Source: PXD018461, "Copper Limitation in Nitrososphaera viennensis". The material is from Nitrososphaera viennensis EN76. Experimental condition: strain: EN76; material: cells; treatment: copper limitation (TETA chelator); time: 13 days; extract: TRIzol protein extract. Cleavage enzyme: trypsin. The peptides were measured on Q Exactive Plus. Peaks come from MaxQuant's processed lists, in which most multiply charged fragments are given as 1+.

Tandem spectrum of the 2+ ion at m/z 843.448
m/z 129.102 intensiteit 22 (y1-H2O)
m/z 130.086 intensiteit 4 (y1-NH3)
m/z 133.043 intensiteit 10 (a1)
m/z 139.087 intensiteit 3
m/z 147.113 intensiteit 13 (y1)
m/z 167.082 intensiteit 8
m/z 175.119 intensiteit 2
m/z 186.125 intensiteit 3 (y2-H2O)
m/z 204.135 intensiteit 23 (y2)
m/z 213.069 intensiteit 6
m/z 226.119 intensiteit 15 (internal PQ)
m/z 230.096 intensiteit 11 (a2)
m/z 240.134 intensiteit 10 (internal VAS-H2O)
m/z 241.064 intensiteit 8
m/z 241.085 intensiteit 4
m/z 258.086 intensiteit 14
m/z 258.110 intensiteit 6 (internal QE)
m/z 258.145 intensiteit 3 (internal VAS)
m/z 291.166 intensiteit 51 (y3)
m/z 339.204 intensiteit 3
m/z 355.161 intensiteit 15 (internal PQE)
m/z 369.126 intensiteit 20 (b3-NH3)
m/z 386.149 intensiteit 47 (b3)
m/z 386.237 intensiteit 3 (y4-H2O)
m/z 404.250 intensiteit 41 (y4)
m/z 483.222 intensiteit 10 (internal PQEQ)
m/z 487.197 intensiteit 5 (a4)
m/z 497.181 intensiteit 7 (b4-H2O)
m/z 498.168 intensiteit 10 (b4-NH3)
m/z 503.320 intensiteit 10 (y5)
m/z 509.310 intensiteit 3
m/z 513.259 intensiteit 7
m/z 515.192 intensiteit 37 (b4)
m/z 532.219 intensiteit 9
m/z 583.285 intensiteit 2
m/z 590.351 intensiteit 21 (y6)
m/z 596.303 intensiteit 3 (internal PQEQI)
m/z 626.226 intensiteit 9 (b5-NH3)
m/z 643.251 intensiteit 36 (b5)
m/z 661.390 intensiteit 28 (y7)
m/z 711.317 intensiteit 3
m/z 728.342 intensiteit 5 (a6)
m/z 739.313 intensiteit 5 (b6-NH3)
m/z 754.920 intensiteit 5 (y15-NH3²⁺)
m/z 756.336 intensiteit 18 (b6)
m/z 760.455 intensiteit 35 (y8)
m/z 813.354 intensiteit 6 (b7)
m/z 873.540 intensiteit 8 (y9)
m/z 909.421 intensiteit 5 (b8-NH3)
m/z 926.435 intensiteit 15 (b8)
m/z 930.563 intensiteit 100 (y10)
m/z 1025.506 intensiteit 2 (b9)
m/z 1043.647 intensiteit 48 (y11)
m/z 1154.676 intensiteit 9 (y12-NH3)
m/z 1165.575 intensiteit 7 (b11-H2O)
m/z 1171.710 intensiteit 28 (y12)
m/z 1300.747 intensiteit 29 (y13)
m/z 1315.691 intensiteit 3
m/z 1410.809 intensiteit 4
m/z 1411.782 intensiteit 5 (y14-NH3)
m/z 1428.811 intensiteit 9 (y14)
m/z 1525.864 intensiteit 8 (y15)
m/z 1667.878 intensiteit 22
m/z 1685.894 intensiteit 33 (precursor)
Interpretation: C[Carbamidomethyl]PQEQIGIVASVLSGK
How sure: firm
Formula: C72H124N20O24S
Cleavages seen: 15 of 15
Precursor neutral mass: 1684.881 Da
Order taken from the database: none